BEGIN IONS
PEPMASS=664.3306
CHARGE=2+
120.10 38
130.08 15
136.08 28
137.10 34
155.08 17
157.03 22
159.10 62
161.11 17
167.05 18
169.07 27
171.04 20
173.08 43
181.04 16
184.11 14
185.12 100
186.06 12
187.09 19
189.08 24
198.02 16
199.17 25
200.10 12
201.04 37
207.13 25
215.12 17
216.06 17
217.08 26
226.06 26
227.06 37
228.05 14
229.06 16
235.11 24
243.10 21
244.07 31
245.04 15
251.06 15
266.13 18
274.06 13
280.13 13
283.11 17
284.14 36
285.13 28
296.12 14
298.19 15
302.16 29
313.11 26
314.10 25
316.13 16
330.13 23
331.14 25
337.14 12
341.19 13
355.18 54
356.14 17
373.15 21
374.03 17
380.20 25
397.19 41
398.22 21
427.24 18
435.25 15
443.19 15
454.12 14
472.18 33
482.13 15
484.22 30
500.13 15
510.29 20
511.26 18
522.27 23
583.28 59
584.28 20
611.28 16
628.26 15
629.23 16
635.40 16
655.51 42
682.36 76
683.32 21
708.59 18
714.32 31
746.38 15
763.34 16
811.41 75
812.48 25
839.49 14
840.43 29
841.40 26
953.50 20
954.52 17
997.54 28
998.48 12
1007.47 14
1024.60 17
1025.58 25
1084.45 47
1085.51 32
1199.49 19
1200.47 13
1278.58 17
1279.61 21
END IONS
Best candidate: QDSWEVVEGLR[Label:13C(6)15N(4)]
ID confidence: 99%
Other contenders: none
Mods: a heavy SILAC label on R11
Chemical formula: C51[13C]6H88N12[15N]4O20
Calculated monoisotopic mass: 1326.6443 Da
Share of listed intensity explained: 39%
Bonds covered: 10 of 10
Protein: Oxysterol-binding protein-related protein 3 (OSBPL3, Q9H4L5)
Residues: 32-42
Observed mass: 1326.647 Da
Order not shown by the fragments: none
Peaks accounted for: 159.10 -> immonium W; 167.05 -> y1-H2O; 185.12 -> y1; 226.06 -> b2-H2O; 227.06 -> b2-NH3; 244.07 -> b2; 280.13 -> y2-H2O; 298.19 -> y2; 313.11 -> b3-H2O; 331.14 -> b3; 337.14 -> y3-H2O; 355.18 -> y3; 356.14 -> y3 iso1; 484.22 -> y4; 500.13 -> b4-NH3; 583.28 -> y5; 584.28 -> y5 iso1; 628.26 -> b5-H2O; 655.51 -> precursor-H2O(2+); 682.36 -> y6; 683.32 -> y6 iso1; 811.41 -> y7; 812.48 -> y7 iso1; 997.54 -> y8; 998.48 -> y8 iso1; 1084.45 -> y9; 1085.51 -> y9 iso1; 1199.49 -> y10; 1200.47 -> y10 iso1

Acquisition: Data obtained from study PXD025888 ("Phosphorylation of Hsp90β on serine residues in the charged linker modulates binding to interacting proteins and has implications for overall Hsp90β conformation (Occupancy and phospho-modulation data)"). The biological material was derived from Homo sapiens. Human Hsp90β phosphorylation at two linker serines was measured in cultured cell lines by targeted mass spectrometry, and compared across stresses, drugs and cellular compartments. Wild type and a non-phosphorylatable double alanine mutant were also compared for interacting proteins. Instrument | Orbitrap Fusion. Fragments were measured at unit resolution, so match them within 0.5 m/z.